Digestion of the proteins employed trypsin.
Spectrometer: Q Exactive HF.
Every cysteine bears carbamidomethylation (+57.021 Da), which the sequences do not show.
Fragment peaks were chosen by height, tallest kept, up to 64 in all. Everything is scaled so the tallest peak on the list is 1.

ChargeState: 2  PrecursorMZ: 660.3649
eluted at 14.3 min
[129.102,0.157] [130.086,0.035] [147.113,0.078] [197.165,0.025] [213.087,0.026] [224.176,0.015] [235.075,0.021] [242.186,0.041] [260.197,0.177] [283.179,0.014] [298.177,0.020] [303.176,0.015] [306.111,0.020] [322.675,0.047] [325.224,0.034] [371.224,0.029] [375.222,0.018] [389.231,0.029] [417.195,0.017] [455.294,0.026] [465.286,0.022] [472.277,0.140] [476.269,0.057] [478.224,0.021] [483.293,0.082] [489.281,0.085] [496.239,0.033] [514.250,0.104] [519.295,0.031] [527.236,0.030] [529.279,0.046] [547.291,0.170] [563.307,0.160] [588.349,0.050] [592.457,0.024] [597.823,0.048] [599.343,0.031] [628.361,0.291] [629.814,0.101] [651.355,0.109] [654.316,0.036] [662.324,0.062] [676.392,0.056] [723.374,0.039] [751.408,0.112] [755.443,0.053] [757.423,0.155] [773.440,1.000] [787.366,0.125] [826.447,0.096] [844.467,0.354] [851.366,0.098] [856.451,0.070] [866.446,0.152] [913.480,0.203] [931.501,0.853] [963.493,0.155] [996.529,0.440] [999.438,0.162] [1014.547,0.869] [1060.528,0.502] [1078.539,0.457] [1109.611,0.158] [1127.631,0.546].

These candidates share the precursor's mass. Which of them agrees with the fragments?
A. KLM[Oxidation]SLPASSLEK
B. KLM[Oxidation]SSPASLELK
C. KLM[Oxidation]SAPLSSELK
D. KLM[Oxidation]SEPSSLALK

KLM[Oxidation]SAPLSSELK (C). Match counts for b and y ions: 8 for A, 7 for B, 14 for C and 7 for D.

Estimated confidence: very strong, 99%
Peak annotations:
147.113	y1
260.197	y2
476.269	y4
563.307	y5
676.392	y6
773.440	y7
1078.539	y10
242.186	b2
547.291	b5
322.675	b6++
757.423	b7
844.467	b8
931.501	b9
1060.528	b10
129.102	y1-H2O
130.086	y1-NH3
371.224	y3-H2O
755.443	y7-H2O
1014.547	y10-CH4SO
1127.631	y11-CH4SO
224.176	b2-H2O
325.224	b3-CH4SO
483.293	b5-CH4SO
529.279	b5-H2O
826.447	b8-H2O
913.480	b9-H2O
996.529	b10-CH4SO
519.295	a5
651.355	prec-H2O++
235.075	int(M[Oxidation]S)
298.177	int(PLS)
306.111	int(M[Oxidation]SA)
417.195	int(LSSE)
514.250	int(PLSSE)